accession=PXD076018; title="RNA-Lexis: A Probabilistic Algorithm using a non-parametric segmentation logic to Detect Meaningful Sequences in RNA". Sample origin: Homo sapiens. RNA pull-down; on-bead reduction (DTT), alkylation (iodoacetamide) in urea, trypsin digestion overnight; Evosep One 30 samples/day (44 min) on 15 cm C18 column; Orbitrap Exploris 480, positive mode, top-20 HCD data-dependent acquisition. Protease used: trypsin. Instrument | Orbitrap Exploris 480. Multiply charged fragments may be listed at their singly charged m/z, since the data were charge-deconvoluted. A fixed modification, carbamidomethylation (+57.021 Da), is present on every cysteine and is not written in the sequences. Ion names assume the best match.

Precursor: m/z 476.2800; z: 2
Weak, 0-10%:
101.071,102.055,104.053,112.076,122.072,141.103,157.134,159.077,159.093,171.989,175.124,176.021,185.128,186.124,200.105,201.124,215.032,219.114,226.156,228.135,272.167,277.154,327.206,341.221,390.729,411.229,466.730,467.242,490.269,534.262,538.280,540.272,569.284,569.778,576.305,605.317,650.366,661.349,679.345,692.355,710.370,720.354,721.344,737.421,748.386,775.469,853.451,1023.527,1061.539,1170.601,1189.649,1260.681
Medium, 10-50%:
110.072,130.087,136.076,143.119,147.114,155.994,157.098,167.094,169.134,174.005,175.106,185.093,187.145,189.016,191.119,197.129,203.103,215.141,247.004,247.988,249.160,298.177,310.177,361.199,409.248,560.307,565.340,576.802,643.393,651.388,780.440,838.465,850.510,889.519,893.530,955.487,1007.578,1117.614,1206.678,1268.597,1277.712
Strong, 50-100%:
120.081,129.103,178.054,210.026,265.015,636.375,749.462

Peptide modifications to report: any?
Modifications to report: none.

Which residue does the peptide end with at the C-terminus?
That is lysine (K).

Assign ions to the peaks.
- y1, 147.114
- y2, 310.177
- y3, 409.248
- y5, 636.375
- y6, 737.421
- y7, 850.510
- b2, 215.141
- y1-H2O, 129.103
- y1-NH3, 130.087
- b2-H2O, 197.129
- b3-H2O, 298.177
- a2, 187.145
- immonium Y, 136.076

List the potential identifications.
TITLNVYK
Chance of being right: 99%

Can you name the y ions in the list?
y1, y2, y3, y5, y6 and y7.

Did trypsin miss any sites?
No site was missed.

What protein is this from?
Protein CLEC16A (CLEC16A, Q2KHT3), residues 192 to 199.

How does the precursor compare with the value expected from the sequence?
Referenced to the computed m/z of 476.2791, the error is +1.9 ppm.